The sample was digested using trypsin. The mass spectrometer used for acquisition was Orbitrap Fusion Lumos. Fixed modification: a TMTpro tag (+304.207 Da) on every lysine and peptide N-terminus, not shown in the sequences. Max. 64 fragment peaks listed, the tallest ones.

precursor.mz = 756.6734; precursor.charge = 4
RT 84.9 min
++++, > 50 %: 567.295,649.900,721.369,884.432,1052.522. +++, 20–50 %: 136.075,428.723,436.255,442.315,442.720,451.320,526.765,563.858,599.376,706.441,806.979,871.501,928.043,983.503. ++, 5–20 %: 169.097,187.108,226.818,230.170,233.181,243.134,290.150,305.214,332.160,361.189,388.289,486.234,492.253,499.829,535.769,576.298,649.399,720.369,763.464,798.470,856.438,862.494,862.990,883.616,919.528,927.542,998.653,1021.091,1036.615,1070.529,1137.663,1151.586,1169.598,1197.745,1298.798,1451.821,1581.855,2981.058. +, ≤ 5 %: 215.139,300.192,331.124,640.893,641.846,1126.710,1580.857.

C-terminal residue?
Lysine (K)

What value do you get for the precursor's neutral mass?
3022.664 Da, from (m/z − 1.00728) × 4.

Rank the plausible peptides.
MMPGYVSVLESNLTAQDKK, 0.99

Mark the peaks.
451.320 y1, 883.616 y2, 442.315 y2++, 998.653 y3, 499.829 y3++, 1126.710 y4, 563.858 y4++, 1197.745 y5, 599.376 y5++, 1298.798 y6, 649.900 y6++, 706.441 y7++, 763.464 y8++, 806.979 y9++, 871.501 y10++, 928.043 y11++, 1021.091 y13++, 436.255 b1, 567.295 b2, 721.369 b4, 884.432 b5, 983.503 b6, 1070.529 b7, 1169.598 b8, 640.893 y6-H2O++, 798.470 y9-NH3++, 862.494 y10-H2O++, 862.990 y10-NH3++, 919.528 y11-NH3++, 1052.522 b7-H2O, 1151.586 b8-H2O, 856.438 a5, 169.097 internal VS-H2O, 187.108 internal VS, 215.139 internal LT, 243.134 internal LE, 300.192 internal SVL, 331.124 internal ESN, 136.075 immonium Y, 305.214 tag ion

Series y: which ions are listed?
y1, y2, y3, y4, y5, y6, y7, y8, y9, y10, y11 and y13.

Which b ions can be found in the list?
b1, b2, b4, b5, b6, b7 and b8.

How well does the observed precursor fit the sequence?
The theoretical value, m/z 756.6736, yields a relative error of -0.3 ppm.